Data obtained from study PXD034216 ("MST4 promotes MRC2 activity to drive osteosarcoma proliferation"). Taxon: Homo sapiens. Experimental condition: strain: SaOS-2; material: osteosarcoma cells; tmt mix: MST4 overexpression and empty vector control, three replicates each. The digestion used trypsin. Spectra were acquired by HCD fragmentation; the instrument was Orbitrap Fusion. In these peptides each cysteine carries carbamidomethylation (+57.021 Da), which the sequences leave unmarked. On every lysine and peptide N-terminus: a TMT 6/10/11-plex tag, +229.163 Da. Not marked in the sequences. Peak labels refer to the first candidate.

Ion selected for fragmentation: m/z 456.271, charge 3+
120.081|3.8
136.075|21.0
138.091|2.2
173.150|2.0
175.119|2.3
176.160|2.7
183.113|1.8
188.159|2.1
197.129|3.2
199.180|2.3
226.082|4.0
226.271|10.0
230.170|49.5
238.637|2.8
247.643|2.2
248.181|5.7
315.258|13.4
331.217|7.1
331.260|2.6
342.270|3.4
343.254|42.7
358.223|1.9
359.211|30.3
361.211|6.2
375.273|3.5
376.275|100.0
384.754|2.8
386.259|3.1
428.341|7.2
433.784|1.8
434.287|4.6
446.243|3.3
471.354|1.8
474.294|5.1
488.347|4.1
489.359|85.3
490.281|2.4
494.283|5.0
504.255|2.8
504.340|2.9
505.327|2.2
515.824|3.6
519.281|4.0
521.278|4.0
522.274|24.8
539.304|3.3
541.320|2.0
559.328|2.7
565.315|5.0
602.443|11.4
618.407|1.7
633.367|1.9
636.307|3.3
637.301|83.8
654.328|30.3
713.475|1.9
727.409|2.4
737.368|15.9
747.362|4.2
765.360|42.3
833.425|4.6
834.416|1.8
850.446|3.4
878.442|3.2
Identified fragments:
- 376.275: y(1) +K
- 489.359: y(2) +L
- 602.443: y(3) +L
- 359.211: b(1) +E
- 522.274: b(2) +Y
- 637.301: b(3) +D
- 765.360: b(4) +Q
- 878.442: b(5) +L
- 713.475: y(4)-NH3
- 331.217: a(1)
- 494.283: a(2)
- 737.368: a(4)
- 850.446: a(5)
- 136.075: Y immonium
- 230.170: cleaved tag
Candidate: EYDQLLK
ID confidence: 99%
Runners-up: -
Mods: only the fixed ones
Calculated monoisotopic mass: 1365.7910 Da
Cleavages seen: 6 of 6
Protein: B-cell receptor-associated protein 29 (BCAP29, Q9UHQ4)
Residues: 218-224
Measured neutral mass: 1365.791 Da